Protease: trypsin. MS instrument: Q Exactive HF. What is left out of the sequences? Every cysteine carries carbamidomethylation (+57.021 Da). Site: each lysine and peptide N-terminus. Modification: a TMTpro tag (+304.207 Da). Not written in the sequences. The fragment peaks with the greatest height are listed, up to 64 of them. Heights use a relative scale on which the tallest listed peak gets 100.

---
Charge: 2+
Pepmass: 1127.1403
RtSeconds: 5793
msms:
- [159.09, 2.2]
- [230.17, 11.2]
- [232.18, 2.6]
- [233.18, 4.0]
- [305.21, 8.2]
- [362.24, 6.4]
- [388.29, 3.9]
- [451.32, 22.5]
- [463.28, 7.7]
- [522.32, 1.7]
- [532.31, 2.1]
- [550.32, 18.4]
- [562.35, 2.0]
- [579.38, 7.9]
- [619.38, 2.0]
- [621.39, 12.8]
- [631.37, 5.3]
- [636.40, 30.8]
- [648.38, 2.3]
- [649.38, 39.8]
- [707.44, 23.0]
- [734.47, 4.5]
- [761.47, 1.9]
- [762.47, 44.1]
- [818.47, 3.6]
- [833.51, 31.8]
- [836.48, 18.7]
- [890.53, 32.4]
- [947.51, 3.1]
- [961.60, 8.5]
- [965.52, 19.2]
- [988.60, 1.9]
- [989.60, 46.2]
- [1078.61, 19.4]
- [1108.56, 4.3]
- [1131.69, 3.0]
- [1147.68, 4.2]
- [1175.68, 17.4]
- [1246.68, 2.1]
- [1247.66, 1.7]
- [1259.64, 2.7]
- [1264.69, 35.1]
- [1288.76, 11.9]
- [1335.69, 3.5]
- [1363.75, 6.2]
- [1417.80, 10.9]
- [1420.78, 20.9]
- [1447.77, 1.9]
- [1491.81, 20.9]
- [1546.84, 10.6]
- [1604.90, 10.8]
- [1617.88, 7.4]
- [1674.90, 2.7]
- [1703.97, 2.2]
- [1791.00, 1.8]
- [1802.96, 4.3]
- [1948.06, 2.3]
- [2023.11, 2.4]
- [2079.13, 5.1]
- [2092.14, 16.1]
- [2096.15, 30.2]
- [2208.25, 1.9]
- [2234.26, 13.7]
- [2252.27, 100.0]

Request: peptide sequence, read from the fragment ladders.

The uncharged mass of the precursor at m/z 1127.1403 (2+) is 2252.266 Da.

The y series is read from the C-terminus and starts from water plus a proton (19.018):
y1 451.32: +432.30 = K(+304.21)
y2 579.38: +128.06 = Q
y3 636.40: +57.02 = G
y4 707.44: +71.04 = A
y5 836.48: +129.04 = E
y6 965.52: +129.04 = E
y7 1078.61: +113.09 = L/I
y8 1264.69: +186.08 = W
y9 1363.75: +99.06 = V
y10 1420.78: +57.03 = G
y11 1491.81: +71.03 = A
y12 1604.90: +113.09 = L/I
y13 1703.97: +99.07 = V
y14 1791.00: +87.03 = S
Subtracting the last y ion from MH+: 462.27 = a gap that fits A + S, or G + T, after taking off the terminal +304.21 (order open)

From a start of one proton (1.007), the b ions read from the N-terminal end:
b1 362.24: +361.23 = G with the terminal +304.21
b2 463.28: +101.04 = T
b3 550.32: +87.04 = S
b4 649.38: +99.06 = V
b5 762.47: +113.09 = L/I
b6 833.51: +71.04 = A
b7 890.53: +57.02 = G
b8 989.60: +99.07 = V
b9 1175.68: +186.08 = W
b10 1288.76: +113.08 = L/I
b11 1417.80: +129.04 = E
b12 1546.84: +129.04 = E
b13 1617.88: +71.04 = A
b14 1674.90: +57.02 = G
b15 1802.96: +128.06 = Q
From the final b ion to the full peptide (MH+, water subtracted): 432.30 = K(+304.21)

The spectrum matches GTSVIAGVWLEEAGQK, whose calculated mass is 2252.266 Da. Note that the steps do not separate L from I.

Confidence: 0.99
Matched peaks:
ion	m/z
imm W	159.09
whole tag	305.21
b1	362.24
y1	451.32
b2	463.28
a3	522.32
b3-H2O	532.31
b3	550.32
y2-NH3	562.35
y2	579.38
y3-NH3	619.38
a4	621.39
b4-H2O	631.37
y3	636.40
b4	649.38
y4	707.44
a5	734.47
b5	762.47
y5-H2O	818.47
b6	833.51
y5	836.48
b7	890.53
y6-H2O	947.51
a8	961.60
y6	965.52
b8	989.60
y7	1078.61
a9	1147.68
b9	1175.68
y8-H2O	1246.68
y8-NH3	1247.66
y8	1264.69
b10	1288.76
y9	1363.75
b11	1417.80
y10	1420.78
y11	1491.81
b12	1546.84
y12	1604.90
b13	1617.88
b14	1674.90
y13	1703.97
y14	1791.00
b15	1802.96